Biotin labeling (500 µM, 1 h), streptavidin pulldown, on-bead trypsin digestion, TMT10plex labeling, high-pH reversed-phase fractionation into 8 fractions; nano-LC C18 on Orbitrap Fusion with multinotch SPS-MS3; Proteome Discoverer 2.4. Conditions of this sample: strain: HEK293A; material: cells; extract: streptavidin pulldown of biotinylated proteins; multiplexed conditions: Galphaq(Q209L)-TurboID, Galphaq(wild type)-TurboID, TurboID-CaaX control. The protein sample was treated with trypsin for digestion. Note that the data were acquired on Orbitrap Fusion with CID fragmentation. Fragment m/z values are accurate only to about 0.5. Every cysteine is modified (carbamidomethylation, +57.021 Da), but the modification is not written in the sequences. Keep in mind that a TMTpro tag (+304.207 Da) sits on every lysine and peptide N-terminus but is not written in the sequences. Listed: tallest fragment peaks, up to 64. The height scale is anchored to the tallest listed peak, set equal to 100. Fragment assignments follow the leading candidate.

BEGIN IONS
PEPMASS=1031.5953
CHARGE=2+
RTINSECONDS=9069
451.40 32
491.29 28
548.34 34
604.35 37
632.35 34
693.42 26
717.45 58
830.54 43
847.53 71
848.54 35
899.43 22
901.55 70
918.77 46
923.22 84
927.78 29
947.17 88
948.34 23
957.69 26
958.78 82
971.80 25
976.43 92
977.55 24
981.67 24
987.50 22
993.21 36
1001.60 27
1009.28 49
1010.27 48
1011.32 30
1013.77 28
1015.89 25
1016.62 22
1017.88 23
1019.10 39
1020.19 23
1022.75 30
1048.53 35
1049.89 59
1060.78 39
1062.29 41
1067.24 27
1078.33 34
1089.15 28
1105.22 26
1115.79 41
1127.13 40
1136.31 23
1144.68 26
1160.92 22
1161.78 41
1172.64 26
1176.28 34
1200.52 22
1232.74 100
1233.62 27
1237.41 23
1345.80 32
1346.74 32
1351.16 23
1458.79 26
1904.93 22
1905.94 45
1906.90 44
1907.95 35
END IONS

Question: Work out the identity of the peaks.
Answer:
693.42  y5
1048.53  y8
1161.78  y9
1232.74  y10
1345.80  y11
1458.79  y12
491.29  b2
604.35  b3
717.45  b4
830.54  b5
901.55  b6
1144.68  y9-NH3
1022.75  precursor-H2O^2
1233.62  y10 13C
1346.74  y11 13C

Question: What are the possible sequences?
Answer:
1) GELLLALQQVFLEER [99%]

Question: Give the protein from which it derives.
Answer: A-kinase anchor protein 9 (AKAP9, Q99996), residues 3024 to 3038.

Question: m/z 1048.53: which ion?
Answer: m/z: 1048.53 | Ion: y8 | Description: the last 8 residues (QQVFLEER), charge 1+

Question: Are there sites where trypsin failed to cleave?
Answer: There are none.

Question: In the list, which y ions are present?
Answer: y5, y8, y9, y10, y11 and y12.